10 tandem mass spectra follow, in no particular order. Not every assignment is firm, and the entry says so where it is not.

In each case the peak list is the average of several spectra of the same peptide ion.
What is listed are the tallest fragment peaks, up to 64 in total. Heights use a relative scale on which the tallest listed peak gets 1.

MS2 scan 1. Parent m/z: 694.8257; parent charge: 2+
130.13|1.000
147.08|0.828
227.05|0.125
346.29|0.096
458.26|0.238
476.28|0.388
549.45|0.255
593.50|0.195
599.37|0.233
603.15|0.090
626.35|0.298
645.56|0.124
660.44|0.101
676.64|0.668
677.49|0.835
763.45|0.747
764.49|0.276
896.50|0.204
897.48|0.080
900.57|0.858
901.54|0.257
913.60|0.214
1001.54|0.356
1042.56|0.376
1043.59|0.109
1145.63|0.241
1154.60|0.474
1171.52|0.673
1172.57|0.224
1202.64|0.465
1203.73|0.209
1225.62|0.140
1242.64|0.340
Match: WGGSTHSTVEEAK
ID confidence: 0.99
Interpreted peaks: y1 +K (147.08); y4 +EEA (476.28); y6 +TV (676.64); y7 +S (763.45); y8 +H (900.57); y9 +T (1001.54); y11 +GS (1145.63); y12 +G (1202.64); b6 (626.35); b9 +STV (913.60); b10 +E (1042.56); b11 +E (1171.52); b12 +A (1242.64); y1-NH3 (130.13); y4-H2O (458.26); b9-NH3 (896.50); b12-NH3 (1225.62); y7 iso1 (764.49); b9-NH3 iso1 (897.48); y8 iso1 (901.54); b10 iso1 (1043.59); b11 iso1 (1172.57); y12 iso1 (1203.73)

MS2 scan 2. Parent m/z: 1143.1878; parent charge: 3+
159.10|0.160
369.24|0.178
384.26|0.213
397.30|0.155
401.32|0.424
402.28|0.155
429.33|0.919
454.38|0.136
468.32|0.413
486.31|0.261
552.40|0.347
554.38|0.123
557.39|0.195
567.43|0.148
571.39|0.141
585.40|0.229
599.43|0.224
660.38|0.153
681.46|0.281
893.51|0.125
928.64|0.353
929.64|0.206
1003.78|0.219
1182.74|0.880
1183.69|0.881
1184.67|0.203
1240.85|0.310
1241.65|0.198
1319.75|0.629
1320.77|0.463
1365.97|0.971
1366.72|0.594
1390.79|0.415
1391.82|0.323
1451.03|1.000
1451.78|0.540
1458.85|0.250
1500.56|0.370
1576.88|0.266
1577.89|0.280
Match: VSEIVGLYSDEDDDNAEWAHGSFPLEEYIK
ID confidence: 0.90
Interpreted peaks: y4 (552.40); y5 +E (681.46); y10 (1182.74); y11 +H (1319.75); y11 2+ (660.38); y12 +A (1390.79); y13 +W (1576.88); y17 2+ (1003.78); y21 2+ (1240.85); y23 2+ +YS (1365.97); y25 2+ +GL (1451.03); y26 2+ +V (1500.56); b4 (429.33); b6 +VG (585.40); b6-H2O (567.43); a4 (401.32); a6 (557.39); Imm-W (159.10); y11 iso1 (1320.77); y12 iso1 (1391.82); y13 iso1 (1577.89)

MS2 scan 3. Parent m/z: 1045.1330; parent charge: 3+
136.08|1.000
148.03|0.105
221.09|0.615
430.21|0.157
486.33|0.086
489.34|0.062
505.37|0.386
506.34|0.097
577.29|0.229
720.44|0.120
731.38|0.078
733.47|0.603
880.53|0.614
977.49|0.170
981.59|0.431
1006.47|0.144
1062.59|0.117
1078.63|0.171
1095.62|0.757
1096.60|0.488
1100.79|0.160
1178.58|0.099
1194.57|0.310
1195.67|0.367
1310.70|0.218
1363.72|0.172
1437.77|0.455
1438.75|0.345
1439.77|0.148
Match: YGLDGVDVDYEHFADGADVNTFVEC(+57.02)IGR
ID confidence: 0.90
Interpreted peaks: y4 (505.37); y6 +VE (733.47); y7 +F (880.53); y8 +T (981.59); y9 +N (1095.62); y10 +V (1194.57); y13 +GAD (1437.77); y19 2+ (1100.79); b2 +YG (221.09); b7 (720.44); b12 (1363.72); y9-NH3 (1078.63); b5-NH3 (489.34); a6 (577.29); Imm-Y (136.08); y9 iso1 (1096.60); y13 iso1 (1438.75)

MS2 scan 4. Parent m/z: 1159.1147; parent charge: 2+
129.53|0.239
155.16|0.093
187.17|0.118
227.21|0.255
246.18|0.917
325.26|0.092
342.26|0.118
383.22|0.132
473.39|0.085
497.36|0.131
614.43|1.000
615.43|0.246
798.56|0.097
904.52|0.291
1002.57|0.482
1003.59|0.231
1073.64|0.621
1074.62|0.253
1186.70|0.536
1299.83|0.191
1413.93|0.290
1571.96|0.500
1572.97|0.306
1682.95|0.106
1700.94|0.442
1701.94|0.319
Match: YQLLVEGTNLLAVMGTPGVDAR
ID confidence: 0.90
Interpreted peaks: y2 +AR (246.18); y6 (614.43); y10 (1002.57); y11 +A (1073.64); y12 +L (1186.70); y13 +L (1299.83); y14 +N (1413.93); y16 +GT (1571.96); y17 +E (1700.94); b8 (904.52); y17-H2O (1682.95); y6 iso1 (615.43); y10 iso1 (1003.59); y11 iso1 (1074.62); y16 iso1 (1572.97); y17 iso1 (1701.94)

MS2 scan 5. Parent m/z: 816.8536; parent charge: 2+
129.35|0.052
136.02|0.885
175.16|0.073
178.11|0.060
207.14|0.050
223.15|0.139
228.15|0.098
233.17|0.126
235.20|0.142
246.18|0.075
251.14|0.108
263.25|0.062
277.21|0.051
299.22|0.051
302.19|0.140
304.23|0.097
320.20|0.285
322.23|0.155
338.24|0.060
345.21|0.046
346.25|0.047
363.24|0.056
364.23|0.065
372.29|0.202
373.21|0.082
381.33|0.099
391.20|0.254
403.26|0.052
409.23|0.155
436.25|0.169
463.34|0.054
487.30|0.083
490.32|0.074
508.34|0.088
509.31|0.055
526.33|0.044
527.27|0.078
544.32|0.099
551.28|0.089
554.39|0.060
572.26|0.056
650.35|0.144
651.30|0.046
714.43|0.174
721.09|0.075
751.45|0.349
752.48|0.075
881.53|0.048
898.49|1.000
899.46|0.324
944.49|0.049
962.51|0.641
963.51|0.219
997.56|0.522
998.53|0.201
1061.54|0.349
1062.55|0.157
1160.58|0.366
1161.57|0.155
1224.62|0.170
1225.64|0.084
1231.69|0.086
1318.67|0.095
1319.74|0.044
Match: YSSAYVFTYDNM(+15.99)R
ID confidence: 0.99
Interpreted peaks: y1 +R (175.16); y2 +M(+15.99) (322.23); y3 +N (436.25); y4 +D (551.28); y5 +Y (714.43); y7 +FT (962.51); y8 +V (1061.54); y9 +Y (1224.62); b2 +YS (251.14); b3 +S (338.24); b4 +A (409.23); b5 +Y (572.26); y2-H2O (304.23); y7-H2O (944.49); b2-H2O (233.17); b3-H2O (320.20); b4-H2O (391.20); b5-H2O (554.39); a2 (223.15); a4 (381.33); a5 (544.32); y7 iso1 (963.51); y8 iso1 (1062.55); y9 iso1 (1225.64)

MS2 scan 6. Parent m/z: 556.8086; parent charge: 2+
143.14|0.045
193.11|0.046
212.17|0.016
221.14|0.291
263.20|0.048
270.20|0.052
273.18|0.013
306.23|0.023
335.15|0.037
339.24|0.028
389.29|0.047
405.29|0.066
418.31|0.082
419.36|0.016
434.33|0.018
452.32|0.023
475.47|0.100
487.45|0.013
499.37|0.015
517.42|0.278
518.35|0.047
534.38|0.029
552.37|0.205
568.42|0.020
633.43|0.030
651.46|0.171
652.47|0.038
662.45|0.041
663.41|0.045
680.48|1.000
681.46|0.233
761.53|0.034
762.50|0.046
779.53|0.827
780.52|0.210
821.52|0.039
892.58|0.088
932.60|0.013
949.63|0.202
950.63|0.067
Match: YGIVYVDRK
ID confidence: 0.99
Interpreted peaks: y3 +DRK (418.31); y4 +V (517.42); y5 +Y (680.48); y6 +V (779.53); y7 +I (892.58); y8 +G (949.63); y8 2+ (475.47); b2 +YG (221.14); y4-H2O (499.37); y5-H2O (662.45); y5-NH3 (663.41); y6-H2O (761.53); y6-NH3 (762.50); y8-NH3 (932.60); a2 (193.11); a3 (306.23); a4 (405.29); a5 (568.42); y3 iso1 (419.36); y4 iso1 (518.35); y5 iso1 (681.46); y6 iso1 (780.52); y8 iso1 (950.63)

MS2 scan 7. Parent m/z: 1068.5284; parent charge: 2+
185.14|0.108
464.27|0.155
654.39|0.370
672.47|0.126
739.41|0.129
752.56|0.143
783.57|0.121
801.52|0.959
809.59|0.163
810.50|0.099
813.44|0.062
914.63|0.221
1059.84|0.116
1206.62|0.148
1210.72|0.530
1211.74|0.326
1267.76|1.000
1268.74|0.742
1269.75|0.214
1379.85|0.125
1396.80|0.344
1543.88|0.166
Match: YIDSNFEGPSLLPEDPSKK
ID confidence: 0.60
Interpreted peaks: y11 (1210.72); y12 +G (1267.76); y13 +E (1396.80); y14 +F (1543.88); y7-NH3 (783.57); y13-NH3 (1379.85); b11-NH3 (1206.62); precursor-H2O 2+ (1059.84); y11 iso1 (1211.74); y12 iso1 (1268.74)

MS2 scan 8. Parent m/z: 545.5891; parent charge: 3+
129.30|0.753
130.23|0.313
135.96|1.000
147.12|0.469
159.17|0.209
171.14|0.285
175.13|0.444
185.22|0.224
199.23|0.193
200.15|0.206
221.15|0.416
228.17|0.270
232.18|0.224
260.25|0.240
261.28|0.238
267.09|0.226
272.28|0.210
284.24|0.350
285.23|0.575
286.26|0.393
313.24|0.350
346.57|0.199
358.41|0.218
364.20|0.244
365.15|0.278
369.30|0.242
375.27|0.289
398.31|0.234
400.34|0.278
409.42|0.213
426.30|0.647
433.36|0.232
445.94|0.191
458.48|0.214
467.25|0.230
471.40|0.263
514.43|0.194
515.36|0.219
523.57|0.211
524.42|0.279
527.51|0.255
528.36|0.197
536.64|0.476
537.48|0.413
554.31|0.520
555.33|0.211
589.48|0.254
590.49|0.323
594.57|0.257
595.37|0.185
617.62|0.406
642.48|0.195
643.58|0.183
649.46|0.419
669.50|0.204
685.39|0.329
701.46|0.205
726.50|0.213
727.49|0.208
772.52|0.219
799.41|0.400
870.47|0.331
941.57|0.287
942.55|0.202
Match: YGVQM(+15.99)VAANMQGHGR
ID confidence: 0.99
Interpreted peaks: y1 +R (175.13); y2 +G (232.18); y3 +H (369.30); y3 2+ (185.22); y4 +G (426.30); y5 +Q (554.31); y6 +M (685.39); y7 +N (799.41); y7 2+ (400.34); y8 +A (870.47); y9 +A (941.57); y9 2+ (471.40); y11 2+ +M(+15.99)V (594.57); b2 +YG (221.15); y5 iso1 (555.33); y9 iso1 (942.55)

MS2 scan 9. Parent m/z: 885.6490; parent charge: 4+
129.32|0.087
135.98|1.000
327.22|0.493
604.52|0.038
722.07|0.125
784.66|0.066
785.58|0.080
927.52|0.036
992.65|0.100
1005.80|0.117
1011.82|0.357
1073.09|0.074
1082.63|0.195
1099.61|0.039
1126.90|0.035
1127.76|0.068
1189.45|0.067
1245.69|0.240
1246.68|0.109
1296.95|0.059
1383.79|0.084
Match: YYYPAMC(+57.02)SNHQDENSALLHYIQTHQDNVK
ID confidence: 0.60
Interpreted peaks: y9 (1082.63); y10 +Y (1245.69); y17 2+ (1005.80); b2 +YY (327.22); y1-H2O (129.32); y26-H2O 3+ (1011.82); Imm-Y (135.98); y10 iso1 (1246.68)

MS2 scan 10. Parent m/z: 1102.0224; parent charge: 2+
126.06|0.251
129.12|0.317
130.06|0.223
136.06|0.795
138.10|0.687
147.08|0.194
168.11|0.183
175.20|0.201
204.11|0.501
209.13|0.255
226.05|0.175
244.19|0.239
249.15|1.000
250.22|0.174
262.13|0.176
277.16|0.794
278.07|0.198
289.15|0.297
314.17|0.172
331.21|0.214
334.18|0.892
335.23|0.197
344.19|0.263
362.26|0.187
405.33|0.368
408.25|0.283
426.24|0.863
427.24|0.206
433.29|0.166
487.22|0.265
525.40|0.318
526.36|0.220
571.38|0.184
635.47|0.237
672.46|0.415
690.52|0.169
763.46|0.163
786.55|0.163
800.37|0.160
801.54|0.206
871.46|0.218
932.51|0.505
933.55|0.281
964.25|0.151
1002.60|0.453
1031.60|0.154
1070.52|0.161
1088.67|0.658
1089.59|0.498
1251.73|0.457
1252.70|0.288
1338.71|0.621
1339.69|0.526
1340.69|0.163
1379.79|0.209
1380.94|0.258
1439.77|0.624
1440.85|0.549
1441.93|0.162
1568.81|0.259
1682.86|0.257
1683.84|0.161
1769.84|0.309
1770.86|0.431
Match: YIGVSN(+0.98)ETSYGVMEFVHAAK
ID confidence: 0.99
Interpreted peaks: y1 +K (147.08); y3 +AA (289.15); y4 +H (426.24); y5 +V (525.40); y6 +F (672.46); y7 +E (801.54); y8 +M (932.51); y9 +V (1031.60); y10 +G (1088.67); y11 +Y (1251.73); y12 +S (1338.71); y13 +T (1439.77); y14 +E (1568.81); y15 +N(+0.98) (1683.84); y16 +S (1770.86); y18 2+ +GV (964.25); b2 +YI (277.16); b3 +G (334.18); b4 +V (433.29); b6 +SN(+0.98) (635.47); y1-H2O (129.12); y4-H2O (408.25); y10-H2O (1070.52); a2 (249.15); a4 (405.33); y4 iso1 (427.24); y8 iso1 (933.55); y10 iso1 (1089.59); y11 iso1 (1252.70); y12 iso1 (1339.69); y13 iso1 (1440.85)

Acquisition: Organism: Zea mays. The spectra were recorded with HCD fragmentation. MS2 resolution: low (0.5 m/z tolerance).